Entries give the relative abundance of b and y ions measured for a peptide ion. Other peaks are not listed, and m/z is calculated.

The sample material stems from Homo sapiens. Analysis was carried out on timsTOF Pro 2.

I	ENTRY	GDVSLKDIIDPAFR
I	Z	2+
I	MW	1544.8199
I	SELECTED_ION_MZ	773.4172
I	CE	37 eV
Ion m/z   Rel. Int. ion
-----------------------------
490.277   1.00      y4
359.156   0.90      b4
831.472   0.58      y7
718.388   0.52      y6
1074.594  0.47      y9
828.446   0.43      b8
605.304   0.31      y5
1056.557  0.27      b10
946.499   0.18      y8
472.240   0.17      b5
1187.678  0.10      y10
1488.806  0.07      y13
//

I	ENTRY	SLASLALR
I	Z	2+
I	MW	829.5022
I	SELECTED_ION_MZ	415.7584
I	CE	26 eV
Ion m/z   Rel. Int. ion
-----------------------------
630.393   1.00      y6
559.356   0.38      y5
201.123   0.16      b2
472.277   0.12      b5
472.324   0.12      y4
359.240   0.10      y3
272.160   0.07      b3
743.477   0.07      y7
//

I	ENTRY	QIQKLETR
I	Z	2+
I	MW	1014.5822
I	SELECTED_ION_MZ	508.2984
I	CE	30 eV
Ion m/z   Rel. Int. ion
-----------------------------
774.447   1.00      y6
646.388   0.92      y5
518.293   0.49      y4
740.430   0.26      b6
405.209   0.24      y3
370.208   0.15      b3
242.150   0.14      b2
276.167   0.13      y2
841.478   0.12      b7
611.388   0.11      b5
887.531   0.10      y7
//

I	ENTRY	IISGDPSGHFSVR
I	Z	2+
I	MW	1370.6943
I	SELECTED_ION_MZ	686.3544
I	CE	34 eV
Ion m/z   Rel. Int. ion
-----------------------------
886.453   1.00      y8
1145.533  0.94      y11
645.347   0.69      y5
508.288   0.65      y4
789.400   0.58      y7
670.341   0.56      b7
486.256   0.50      b5
702.368   0.50      y6
1001.480  0.44      y9
361.219   0.41      y3
227.175   0.34      b2
864.421   0.31      b9
1058.501  0.27      y10
371.229   0.13      b4
314.207   0.12      b3
727.362   0.12      b8
//

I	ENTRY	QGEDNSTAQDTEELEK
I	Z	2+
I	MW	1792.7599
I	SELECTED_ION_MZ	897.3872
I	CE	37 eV
Ion m/z   Rel. Int. ion
-----------------------------
991.458   1.00      y8
803.317   0.68      b8
518.282   0.66      y4
748.372   0.62      y6
389.239   0.57      y3
647.325   0.57      y5
863.399   0.51      y7
1163.543  0.47      y10
1062.495  0.43      y9
1250.575  0.31      y11
//

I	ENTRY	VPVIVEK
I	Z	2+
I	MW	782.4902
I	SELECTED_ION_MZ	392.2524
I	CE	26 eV
Ion m/z   Rel. Int. ion
-----------------------------
684.429   1.00      y6
587.376   0.90      y5
488.308   0.53      y4
409.281   0.33      b4
276.155   0.26      y2
375.224   0.24      y3
508.349   0.12      b5
637.392   0.11      b6
//

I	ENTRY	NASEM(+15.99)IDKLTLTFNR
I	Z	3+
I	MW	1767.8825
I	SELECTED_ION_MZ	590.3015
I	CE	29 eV
Ion m/z   Rel. Int. ion
-----------------------------
650.362   1.00      y5
751.410   0.73      y6
537.278   0.71      y4
792.409   0.44      y13 2+
273.119   0.40      b3
289.162   0.37      y2
554.311   0.33      y9 2+
453.205   0.33      b8 2+
1107.616  0.32      y9
436.230   0.32      y3
748.893   0.28      y12 2+
325.685   0.28      y5 2+
864.494   0.28      y7
616.813   0.27      b11 2+
1220.700  0.26      y10
496.798   0.26      y8 2+
610.854   0.25      y10 2+
560.271   0.25      b10 2+
684.371   0.24      y11 2+
777.308   0.22      b7
376.208   0.22      y6 2+
905.403   0.22      b8
827.927   0.20      y14 2+
1119.535  0.17      b10
992.589   0.15      y8
1018.487  0.08      b9
662.281   0.04      b6
//

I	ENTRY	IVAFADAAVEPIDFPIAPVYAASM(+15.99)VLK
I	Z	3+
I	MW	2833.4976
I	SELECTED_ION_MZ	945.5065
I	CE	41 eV
Ion m/z   Rel. Int. ion
-----------------------------
761.921   1.00      y14 2+
759.404   0.98      b8
1094.591  0.90      y10
924.502   0.79      y17 2+
688.386   0.56      y13 2+
987.515   0.38      b10
//

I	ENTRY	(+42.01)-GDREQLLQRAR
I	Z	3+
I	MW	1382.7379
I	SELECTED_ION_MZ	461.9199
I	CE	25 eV
Ion m/z   Rel. Int. ion
-----------------------------
605.320   1.00      b10 2+
246.156   0.80      y2
378.746   0.79      y6 2+
442.775   0.78      y7 2+
854.437   0.76      b7
569.802   0.71      b9 2+
507.296   0.66      y8 2+
982.495   0.60      b8
756.484   0.47      y6
585.347   0.45      y9 2+
500.210   0.35      b4
628.269   0.35      b5
371.167   0.31      b3
741.353   0.24      b6
//

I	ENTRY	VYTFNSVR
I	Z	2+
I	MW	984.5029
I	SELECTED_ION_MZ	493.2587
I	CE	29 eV
Ion m/z   Rel. Int. ion
-----------------------------
723.378   1.00      y6
622.331   0.41      y5
886.442   0.29      y7
475.262   0.19      y4
263.139   0.07      b2
274.187   0.06      y2
361.219   0.04      y3
625.298   0.02      b5
364.187   0.02      b3
//